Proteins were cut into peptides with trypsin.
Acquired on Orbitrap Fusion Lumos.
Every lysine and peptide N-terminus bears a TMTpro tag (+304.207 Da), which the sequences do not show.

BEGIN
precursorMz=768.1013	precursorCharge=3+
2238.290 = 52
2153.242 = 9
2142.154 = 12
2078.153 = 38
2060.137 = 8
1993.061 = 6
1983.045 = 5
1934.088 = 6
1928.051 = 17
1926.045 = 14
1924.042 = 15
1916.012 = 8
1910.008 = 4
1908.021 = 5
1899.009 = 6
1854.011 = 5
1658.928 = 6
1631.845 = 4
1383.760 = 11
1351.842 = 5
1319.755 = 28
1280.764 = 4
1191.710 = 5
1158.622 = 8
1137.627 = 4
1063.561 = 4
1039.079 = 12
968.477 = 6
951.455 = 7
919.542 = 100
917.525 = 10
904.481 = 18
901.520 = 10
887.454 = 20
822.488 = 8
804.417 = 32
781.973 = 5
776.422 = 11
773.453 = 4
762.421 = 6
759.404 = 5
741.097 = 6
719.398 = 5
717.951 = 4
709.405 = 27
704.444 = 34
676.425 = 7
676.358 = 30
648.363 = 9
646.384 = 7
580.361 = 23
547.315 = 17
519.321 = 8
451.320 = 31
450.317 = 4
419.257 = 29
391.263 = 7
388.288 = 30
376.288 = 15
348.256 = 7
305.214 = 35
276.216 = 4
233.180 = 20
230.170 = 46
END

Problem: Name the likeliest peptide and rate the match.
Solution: {"NQEQM[+15.9949]KPLEEK": "99%"}

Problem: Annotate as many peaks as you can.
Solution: 305.214 -> cleaved tag; 391.263 -> a1; 419.257 -> b1; 451.320 -> y1; 519.321 -> a2; 547.315 -> b2; 580.361 -> y2; 648.363 -> a3; 676.358 -> b3; 676.425 -> y6++; 709.405 -> y3; 762.421 -> parent-NH3+++; 776.422 -> a4; 804.417 -> b4; 822.488 -> y4; 887.454 -> b5-CH4SO; 919.542 -> y5; 951.455 -> b5; 1319.755 -> b6-CH4SO; 1351.842 -> y6; 1383.760 -> b6; 1658.928 -> b9-CH4SO

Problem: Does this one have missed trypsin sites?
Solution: There are none.

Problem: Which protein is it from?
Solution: 26S proteasome regulatory subunit 4 (Psmc1, P62192), residues 81 to 91.